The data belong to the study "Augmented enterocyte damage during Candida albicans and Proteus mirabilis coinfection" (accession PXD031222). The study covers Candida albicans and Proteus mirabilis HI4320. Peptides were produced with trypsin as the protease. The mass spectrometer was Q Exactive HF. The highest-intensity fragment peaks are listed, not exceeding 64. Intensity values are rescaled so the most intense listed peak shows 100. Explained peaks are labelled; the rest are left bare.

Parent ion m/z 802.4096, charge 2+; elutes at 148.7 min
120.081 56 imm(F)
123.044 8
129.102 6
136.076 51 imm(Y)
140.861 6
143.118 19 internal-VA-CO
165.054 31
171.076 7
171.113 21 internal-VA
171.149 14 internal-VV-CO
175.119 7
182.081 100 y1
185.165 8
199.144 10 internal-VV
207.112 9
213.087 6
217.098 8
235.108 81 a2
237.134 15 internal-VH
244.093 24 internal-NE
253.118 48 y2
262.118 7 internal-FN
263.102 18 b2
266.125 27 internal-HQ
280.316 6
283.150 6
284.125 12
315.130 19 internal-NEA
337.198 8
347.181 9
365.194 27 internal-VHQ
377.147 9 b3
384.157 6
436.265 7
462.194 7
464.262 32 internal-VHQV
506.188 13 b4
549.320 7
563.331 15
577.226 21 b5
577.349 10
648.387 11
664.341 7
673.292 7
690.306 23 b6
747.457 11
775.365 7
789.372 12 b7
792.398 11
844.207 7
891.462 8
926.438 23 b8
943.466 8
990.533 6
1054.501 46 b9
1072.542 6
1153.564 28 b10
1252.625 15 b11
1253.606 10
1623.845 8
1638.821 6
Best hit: DFNEALVHQVVVAY (very strong)
Modified residues: none; Monoisotopic mass: 1602.8042 Da; Share of listed intensity explained: 72%; Taxon: Proteus mirabilis; Neutral mass: 1602.805 Da; Cleavage: one end was not made by the enzyme